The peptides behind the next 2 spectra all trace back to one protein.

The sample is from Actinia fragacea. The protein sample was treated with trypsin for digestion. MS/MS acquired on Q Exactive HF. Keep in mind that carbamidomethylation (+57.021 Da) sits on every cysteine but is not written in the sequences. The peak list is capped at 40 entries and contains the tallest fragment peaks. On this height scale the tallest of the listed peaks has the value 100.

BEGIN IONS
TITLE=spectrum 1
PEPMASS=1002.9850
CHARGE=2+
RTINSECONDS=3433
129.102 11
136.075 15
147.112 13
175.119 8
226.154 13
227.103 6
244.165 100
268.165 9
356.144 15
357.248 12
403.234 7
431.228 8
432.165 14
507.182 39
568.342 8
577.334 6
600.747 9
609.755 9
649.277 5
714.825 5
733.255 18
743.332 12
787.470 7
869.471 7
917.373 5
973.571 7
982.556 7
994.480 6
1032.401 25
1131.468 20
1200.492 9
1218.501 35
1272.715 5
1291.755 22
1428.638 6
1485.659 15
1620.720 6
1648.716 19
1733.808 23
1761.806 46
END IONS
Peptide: RCDGEDLADVSPIGYIPK (high)
Peaks accounted for: 129.102 y1-18, 136.075 imm. Y, 147.112 y1, 226.154 y2-18, 244.165 y2, 268.165 internal PIG, 357.248 y3, 431.228 internal PIGY, 432.165 b3, 577.334 y5, 600.747 b11-18^2, 609.755 b11^2, 649.277 b12-18^2, 714.825 b13^2, 733.255 b6, 743.332 b14^2, 787.470 y7, 917.373 b8, 973.571 y9, 994.480 prec-17^2, 1032.401 b9, 1131.468 b10, 1200.492 b11-18, 1218.501 b11, 1272.715 y12, 1428.638 b13, 1485.659 b14, 1620.720 a15, 1648.716 b15, 1733.808 a16, 1761.806 b16

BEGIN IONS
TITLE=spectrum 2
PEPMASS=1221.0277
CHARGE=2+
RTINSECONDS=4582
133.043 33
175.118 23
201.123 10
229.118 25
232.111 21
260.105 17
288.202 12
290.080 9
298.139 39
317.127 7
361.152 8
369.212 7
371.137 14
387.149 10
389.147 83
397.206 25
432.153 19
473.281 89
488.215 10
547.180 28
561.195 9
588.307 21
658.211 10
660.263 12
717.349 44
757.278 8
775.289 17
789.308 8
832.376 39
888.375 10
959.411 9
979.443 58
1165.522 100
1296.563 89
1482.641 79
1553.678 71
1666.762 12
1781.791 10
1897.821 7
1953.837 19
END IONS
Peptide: VECVGDDIAWMWFDEDGQLR (high)
Peaks accounted for: 133.043 imm. C(cam), 175.118 y1, 201.123 a2, 229.118 b2, 232.111 internal CV-28, 260.105 internal CV, 288.202 y2, 290.080 internal EC, 317.127 internal CVG, 361.152 a3, 371.137 b3-18, 387.149 internal VGDD, 389.147 b3, 432.153 internal CVGD, 473.281 y4, 488.215 b4, 588.307 y5, 660.263 b6, 717.349 y6, 757.278 b7-18, 775.289 b7, 832.376 y7, 888.375 b8, 959.411 b9, 979.443 y8, 1165.522 y9, 1296.563 y10, 1482.641 y11, 1553.678 y12, 1666.762 y13, 1781.791 y14, 1953.837 y16

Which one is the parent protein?
phosphoenolpyruvate carboxykinase (GTP) (LOC116303070, A0A6P8IMW7, Actinia tenebrosa).

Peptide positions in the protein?
VECVGDDIAWMWFDEDGQLR (328-347), RCDGEDLADVSPIGYIPK (564-581).

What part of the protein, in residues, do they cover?
Covered residues: 38/644 (6%).